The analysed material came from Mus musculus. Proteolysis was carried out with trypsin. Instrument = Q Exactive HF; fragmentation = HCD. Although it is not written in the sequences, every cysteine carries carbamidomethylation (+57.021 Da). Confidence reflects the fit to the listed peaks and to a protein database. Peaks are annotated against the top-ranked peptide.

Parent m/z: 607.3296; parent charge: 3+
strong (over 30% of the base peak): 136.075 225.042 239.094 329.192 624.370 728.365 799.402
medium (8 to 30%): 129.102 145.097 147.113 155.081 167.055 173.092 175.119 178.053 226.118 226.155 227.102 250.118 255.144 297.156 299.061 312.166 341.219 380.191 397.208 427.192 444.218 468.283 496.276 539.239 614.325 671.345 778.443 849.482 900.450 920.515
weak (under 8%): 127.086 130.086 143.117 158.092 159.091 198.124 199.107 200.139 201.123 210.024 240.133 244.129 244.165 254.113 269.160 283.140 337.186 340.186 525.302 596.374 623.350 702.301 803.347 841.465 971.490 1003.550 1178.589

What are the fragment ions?
y1 at 175.119; y3 at 329.192; y4 at 444.218; y6 at 614.325; y7 at 671.345; y8 at 728.365; y9 at 799.402; y10 at 900.450; y11 at 971.490; b2 at 226.155; b4 at 468.283; b5 at 525.302; b6 at 624.370; b8 at 778.443; b9 at 849.482; b10 at 920.515; y1-NH3 at 158.092; y2-NH3 at 255.144; y3-NH3 at 312.166; y4-NH3 at 427.192; y14-H2O at 1178.589; b3-H2O at 337.186; b11-H2O at 1003.550; a6 at 596.374; internal-PG-CO at 127.086; internal-AT-CO at 145.097; internal-PG at 155.081; internal-AT at 173.092; internal-PE-CO at 199.107; internal-PGA at 226.118; internal-PE at 227.102; internal-AAT at 244.129; internal-PGAA at 297.156; internal-PEL at 340.186; internal-PELG at 397.208; internal-PELGV at 496.276

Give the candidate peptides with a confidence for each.
1. KPELGVPGAATAGGGLDGPR (prob. 0.99)

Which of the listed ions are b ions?
b2, b4, b5, b6, b8, b9 and b10.

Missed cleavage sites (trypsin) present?
No.